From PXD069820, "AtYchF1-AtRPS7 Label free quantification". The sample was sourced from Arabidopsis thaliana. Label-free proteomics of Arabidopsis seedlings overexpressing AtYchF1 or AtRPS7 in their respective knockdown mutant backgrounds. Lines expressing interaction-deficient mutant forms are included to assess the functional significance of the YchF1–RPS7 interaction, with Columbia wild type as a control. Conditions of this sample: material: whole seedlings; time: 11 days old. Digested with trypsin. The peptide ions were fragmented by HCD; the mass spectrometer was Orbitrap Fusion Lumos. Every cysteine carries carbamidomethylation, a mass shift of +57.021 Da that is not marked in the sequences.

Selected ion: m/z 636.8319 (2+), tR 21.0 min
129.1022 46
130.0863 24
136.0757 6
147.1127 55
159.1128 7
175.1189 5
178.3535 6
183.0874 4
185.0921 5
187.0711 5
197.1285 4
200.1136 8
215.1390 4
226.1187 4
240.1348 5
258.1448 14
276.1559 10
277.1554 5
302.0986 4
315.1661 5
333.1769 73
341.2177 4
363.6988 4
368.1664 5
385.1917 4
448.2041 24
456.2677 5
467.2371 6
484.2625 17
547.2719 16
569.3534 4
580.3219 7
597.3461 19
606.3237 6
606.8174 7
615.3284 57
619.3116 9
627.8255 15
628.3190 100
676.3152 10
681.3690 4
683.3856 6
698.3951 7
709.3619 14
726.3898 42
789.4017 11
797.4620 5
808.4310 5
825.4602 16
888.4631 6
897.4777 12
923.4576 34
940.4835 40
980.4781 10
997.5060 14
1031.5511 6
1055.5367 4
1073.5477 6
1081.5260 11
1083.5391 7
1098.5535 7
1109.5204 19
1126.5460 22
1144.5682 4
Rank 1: (carb)-RGQVLEVDGEK, fairly confident, 90%
Modifications: carbamylation on the N-terminus
Mass error: +1.8 ppm
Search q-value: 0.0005
Ions assigned:
129.1022 46 y1-H2O
130.0863 24 y1-NH3
136.0757 6 ?
147.1127 55 y1
159.1128 7 ?
175.1189 5 ?
178.3535 6 ?
183.0874 4 ?
185.0921 5 ?
187.0711 5 internal-GE
197.1285 4 ?
200.1136 8 b1
215.1390 4 ?
226.1187 4 ?
240.1348 5 ?
258.1448 14 y2-H2O
276.1559 10 y2
277.1554 5 ?
302.0986 4 internal-DGE
315.1661 5 y3-H2O
333.1769 73 y3
341.2177 4 internal-QVL
363.6988 4 b6²⁺
368.1664 5 b3-NH3
385.1917 4 b3
448.2041 24 y4
456.2677 5 a4
467.2371 6 b4-NH3
484.2625 17 b4
547.2719 16 y5
569.3534 4 a5
580.3219 7 b5-NH3
597.3461 19 b5
606.3237 6 ?
606.8174 7 ?
615.3284 57 ?
619.3116 9 ?
627.8255 15 precursor-H2O²⁺
628.3190 100 precursor-NH3²⁺
676.3152 10 y6
681.3690 4 ?
683.3856 6 ?
698.3951 7 a6
709.3619 14 b6-NH3
726.3898 42 b6
789.4017 11 y7
797.4620 5 a7
808.4310 5 b7-NH3
825.4602 16 b7
888.4631 6 y8
897.4777 12 ?
923.4576 34 b8-NH3
940.4835 40 b8
980.4781 10 b9-NH3
997.5060 14 b9
1031.5511 6 ?
1055.5367 4 y10-H2O
1073.5477 6 y10
1081.5260 11 ?
1083.5391 7 ?
1098.5535 7 a10
1109.5204 19 b10-NH3
1126.5460 22 b10
1144.5682 4 ?